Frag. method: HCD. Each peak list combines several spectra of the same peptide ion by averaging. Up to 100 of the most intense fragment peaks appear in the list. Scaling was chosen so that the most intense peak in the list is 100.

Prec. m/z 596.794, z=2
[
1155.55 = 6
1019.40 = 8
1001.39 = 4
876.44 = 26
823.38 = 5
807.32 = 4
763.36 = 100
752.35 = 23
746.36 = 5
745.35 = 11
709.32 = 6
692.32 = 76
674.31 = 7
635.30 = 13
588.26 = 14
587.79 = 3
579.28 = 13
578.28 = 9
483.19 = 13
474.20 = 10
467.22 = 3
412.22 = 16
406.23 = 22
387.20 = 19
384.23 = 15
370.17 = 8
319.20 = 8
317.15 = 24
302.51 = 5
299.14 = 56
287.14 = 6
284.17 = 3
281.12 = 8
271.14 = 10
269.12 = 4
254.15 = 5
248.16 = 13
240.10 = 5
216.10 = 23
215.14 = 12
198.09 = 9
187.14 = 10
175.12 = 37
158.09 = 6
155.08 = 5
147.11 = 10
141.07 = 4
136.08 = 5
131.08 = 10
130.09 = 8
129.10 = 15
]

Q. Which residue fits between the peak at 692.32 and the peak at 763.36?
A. Taking the difference yields 71.04, in agreement with alanine (A), residue mass 71.04.

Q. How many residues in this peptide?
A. Length: 14 residues.

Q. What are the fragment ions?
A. 147.11 y1 +K; 248.16 y2 +T; 319.20 y3 +A; 406.23 y4 +S; 578.28 y6 +GD; 635.30 y7 +G; 692.32 y8 +G; 763.36 y9 +A; 876.44 y10 +I; 216.10 b3 +TGG; 317.15 b4 +T; 129.10 y1-H2O; 130.09 y1-NH3; 674.31 y8-H2O; 745.35 y9-H2O; 141.07 b2-H2O; 198.09 b3-H2O; 299.14 b4-H2O; 412.22 b5-H2O; 131.08 a2; 587.79 p-H2O++; 187.14 internal-TI-CO; 215.14 internal-TI; 746.36 y9-H2O M+1

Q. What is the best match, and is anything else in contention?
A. TGGTIAGGGDSATK
How sure: very high

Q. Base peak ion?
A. The annotation at m/z 763.36 is y9, which stands for the last 9 residues (AGGGDSATK), charge 1+.